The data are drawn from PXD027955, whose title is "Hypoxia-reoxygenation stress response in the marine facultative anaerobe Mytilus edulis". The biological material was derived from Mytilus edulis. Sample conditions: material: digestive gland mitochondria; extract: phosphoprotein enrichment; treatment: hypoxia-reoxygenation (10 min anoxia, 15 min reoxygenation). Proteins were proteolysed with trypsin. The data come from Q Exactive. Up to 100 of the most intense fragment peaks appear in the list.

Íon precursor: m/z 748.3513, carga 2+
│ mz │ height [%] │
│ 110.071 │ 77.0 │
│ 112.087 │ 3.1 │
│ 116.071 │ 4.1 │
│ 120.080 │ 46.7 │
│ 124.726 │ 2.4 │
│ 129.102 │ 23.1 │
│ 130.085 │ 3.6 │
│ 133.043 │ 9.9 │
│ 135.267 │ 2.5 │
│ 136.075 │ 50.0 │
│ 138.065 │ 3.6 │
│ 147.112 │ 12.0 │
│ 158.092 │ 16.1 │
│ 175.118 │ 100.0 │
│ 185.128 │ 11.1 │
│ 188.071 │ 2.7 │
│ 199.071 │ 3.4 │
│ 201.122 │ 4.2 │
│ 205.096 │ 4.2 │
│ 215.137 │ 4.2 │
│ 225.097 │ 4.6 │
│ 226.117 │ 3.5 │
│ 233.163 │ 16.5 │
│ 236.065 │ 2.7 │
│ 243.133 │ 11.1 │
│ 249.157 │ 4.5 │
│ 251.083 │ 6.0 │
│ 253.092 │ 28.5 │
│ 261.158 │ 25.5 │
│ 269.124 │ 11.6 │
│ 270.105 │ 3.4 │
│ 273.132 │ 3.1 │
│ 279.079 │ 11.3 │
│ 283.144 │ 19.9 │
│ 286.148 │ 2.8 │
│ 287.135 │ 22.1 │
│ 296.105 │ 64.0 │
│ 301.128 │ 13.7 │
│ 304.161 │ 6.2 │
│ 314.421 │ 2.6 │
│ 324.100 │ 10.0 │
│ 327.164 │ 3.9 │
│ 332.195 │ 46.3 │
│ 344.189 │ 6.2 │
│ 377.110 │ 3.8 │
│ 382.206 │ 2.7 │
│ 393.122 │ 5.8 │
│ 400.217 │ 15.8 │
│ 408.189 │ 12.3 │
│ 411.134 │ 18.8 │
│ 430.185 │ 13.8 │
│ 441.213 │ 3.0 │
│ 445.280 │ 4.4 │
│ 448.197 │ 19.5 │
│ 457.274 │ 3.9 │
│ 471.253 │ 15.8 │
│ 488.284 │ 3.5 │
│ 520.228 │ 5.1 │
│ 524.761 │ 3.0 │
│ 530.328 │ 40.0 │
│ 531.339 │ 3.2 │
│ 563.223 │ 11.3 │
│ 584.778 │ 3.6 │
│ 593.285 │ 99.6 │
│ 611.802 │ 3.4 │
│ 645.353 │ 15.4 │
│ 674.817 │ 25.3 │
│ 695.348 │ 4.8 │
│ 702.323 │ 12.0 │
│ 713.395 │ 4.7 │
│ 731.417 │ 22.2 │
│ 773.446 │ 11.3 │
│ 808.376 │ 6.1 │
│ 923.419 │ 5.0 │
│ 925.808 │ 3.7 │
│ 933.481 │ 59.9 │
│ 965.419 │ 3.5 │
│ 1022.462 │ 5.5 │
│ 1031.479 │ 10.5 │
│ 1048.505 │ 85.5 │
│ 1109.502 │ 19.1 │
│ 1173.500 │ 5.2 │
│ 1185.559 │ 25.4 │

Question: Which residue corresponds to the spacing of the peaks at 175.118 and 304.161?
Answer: The difference is 129.043, which corresponds to glutamate (E), residue mass 129.043.

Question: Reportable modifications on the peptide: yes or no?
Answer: Yes, this peptide has carbamidomethylation on C5.

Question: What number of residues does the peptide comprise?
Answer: Residues: 11.

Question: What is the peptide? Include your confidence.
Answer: FYHDC(+57.02)KDLLER
Assignment confidence: firm, 99%

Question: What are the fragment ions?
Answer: 110.07 immonium H, 112.09 immonium R-NH3, 120.08 immonium F, 133.04 immonium C(cam), 136.08 immonium Y, 158.09 y1-NH3, 175.12 y1, 215.14 internal LE-CO, 225.10 internal HD-CO, 243.13 internal LE, 253.09 internal HD, 273.13 internal YH-CO, 283.14 a2, 286.15 y2-H2O, 287.14 y2-NH3, 301.13 internal YH, 304.16 y2, 400.22 y3-NH3, 430.19 b3-H2O, 448.20 b3, 524.76 y8++, 530.33 y4, 563.22 b4, 584.78 y9-NH3++, 593.29 y9++, 645.35 y5, 674.82 y10++, 773.45 y6, 933.48 y7, 1031.48 y8-NH3, 1048.51 y8, 1185.56 y9

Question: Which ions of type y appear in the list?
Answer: y1, y2, y4, y5, y6, y7, y8, y9 and y10.

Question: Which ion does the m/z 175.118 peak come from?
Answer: Assignment for m/z 175.118: y1, i.e. the last residue (R), charge 1+.

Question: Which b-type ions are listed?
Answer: b3 and b4.